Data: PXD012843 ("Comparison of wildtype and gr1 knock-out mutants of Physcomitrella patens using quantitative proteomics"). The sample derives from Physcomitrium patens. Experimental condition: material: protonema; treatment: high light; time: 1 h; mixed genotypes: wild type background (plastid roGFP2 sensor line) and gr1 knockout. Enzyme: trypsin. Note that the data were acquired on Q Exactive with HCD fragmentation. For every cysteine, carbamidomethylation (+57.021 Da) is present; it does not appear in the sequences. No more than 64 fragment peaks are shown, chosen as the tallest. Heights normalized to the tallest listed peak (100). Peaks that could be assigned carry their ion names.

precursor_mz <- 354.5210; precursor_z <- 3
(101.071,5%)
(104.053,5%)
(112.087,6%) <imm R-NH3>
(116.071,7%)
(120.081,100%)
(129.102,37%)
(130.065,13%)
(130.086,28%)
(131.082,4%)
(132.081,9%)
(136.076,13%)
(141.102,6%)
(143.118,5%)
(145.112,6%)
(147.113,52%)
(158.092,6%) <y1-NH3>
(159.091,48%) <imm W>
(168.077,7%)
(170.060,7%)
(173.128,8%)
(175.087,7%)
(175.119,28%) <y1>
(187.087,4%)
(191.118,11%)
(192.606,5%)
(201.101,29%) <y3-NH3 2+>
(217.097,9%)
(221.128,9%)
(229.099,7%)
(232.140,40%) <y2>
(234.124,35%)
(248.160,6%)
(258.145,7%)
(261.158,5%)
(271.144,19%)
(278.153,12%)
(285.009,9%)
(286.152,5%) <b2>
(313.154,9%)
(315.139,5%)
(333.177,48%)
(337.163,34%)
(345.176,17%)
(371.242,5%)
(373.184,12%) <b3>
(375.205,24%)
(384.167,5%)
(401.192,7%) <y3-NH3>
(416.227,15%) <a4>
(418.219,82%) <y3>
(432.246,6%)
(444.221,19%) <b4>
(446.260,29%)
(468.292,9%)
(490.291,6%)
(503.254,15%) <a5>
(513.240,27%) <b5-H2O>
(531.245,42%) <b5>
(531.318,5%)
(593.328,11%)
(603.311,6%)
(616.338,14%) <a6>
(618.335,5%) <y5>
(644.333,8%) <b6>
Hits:
  RESASLWGR - 99%
Calculated monoisotopic mass: 1060.5414 Da | Error: -0.2 ppm | Share of listed intensity explained: 38% | Cleavages seen: 7 of 8 | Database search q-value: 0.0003 | Organism: Physcomitrium patens | Observed mass: 1060.541 Da